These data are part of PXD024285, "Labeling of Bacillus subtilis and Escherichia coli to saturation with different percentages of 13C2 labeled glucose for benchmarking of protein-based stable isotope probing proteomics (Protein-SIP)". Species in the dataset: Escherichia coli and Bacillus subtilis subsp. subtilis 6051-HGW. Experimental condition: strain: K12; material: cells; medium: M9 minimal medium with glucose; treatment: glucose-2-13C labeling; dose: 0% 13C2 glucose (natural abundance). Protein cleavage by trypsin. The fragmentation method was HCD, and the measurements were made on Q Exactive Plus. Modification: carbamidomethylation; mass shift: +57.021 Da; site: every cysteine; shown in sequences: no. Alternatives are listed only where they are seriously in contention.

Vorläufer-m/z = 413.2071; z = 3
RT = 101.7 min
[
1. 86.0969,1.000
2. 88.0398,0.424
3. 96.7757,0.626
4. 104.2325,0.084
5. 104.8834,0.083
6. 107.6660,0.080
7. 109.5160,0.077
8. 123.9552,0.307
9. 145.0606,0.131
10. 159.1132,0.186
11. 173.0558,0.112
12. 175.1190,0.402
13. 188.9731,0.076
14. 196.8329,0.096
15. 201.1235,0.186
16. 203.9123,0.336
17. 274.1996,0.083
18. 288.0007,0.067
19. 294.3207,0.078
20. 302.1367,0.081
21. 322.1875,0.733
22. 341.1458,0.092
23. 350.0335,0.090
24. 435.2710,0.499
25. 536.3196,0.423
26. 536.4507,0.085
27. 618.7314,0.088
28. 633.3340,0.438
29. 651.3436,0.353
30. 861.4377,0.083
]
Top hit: DGSVDIDTLFR
Confidence: almost certain
PTMs: none
Formula: C53H84N14O20
Calculated mass: 1236.5986 Da
Explained intensity: 63%
Backbone bonds with an ion: 6 of 10
Protein: 5-methyltetrahydropteroyltriglutamate--homocysteine methyltransferase (metE, Q8X8L5)
Taxon: Escherichia coli
Precursor neutral mass: 1236.599 Da
Stretches of unproven order: D1-G2, S3-I6
Peak assignments:
| m/z | ion |
|---|---|
| 86.0969 | imm(L/I) |
| 322.1875 | y2 |
| 435.2710 | y3 |
| 633.3340 | y5-H2O |
| 88.0398 | a1 |
| 536.3196 | y4 |
| 175.1190 | y1 |
| 651.3436 | y5 |
| 145.0606 | a2 |
| 173.0558 | b2 |
| 341.1458 | b4-H2O |
| 302.1367 | int. SVD |